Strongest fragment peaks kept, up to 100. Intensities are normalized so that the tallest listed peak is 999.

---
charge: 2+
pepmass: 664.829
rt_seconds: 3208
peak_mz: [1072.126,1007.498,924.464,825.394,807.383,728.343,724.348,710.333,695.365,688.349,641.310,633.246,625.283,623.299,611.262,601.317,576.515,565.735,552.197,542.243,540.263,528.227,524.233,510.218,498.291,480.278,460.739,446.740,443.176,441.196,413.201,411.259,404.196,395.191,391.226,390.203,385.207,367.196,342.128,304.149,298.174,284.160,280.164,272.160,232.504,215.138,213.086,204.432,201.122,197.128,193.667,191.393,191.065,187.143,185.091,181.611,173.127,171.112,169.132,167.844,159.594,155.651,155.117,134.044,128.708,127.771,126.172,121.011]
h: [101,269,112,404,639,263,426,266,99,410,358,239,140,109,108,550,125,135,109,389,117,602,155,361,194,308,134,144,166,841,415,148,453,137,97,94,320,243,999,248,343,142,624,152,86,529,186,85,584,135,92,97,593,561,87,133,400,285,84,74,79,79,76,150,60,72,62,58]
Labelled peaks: y1 +D 134.044; y2 +G 191.065; y3 +L 304.149; y6 +PVT 601.317; y7 +S 688.349; b2 +VT 201.122; b3 +P 298.174; b4 +D 413.201; b5 +E 542.243; b6 +V 641.310; b7 +S 728.343; b8 +P 825.394; b9 +V 924.464; b3-H2O 280.164; b4-H2O 395.191; b5-H2O 524.233; b6-H2O 623.299; b7-H2O 710.333; b8-H2O 807.383; b10-H2O 1007.498; a2 173.127; a4 385.207; int(PV-CO) 169.132; int(LG) 171.112; int(SP) 185.091; int(TL-CO) 187.143; int(PV) 197.128; int(PD) 213.086; int(TL) 215.138; int(TLG) 272.160; int(VSP) 284.160; int(PDE) 342.128; int(PVTL) 411.259; int(PDEV) 441.196; int(TPDE) 443.176; int(PDEVS) 528.227; int(PDEVSP) 625.283
Proposed sequence: VTPDEVSPVTLGD (very high, 99%)
Mods: none; Theoretical neutral mass: 1327.6507 Da; Bonds covered: 11 of 12; Precursor neutral mass: 1327.643 Da; Termini: one end was not made by the enzyme

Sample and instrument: Digest: trypsin. Mass spectrometer: Orbitrap Fusion Lumos. Fragmentation method: HCD.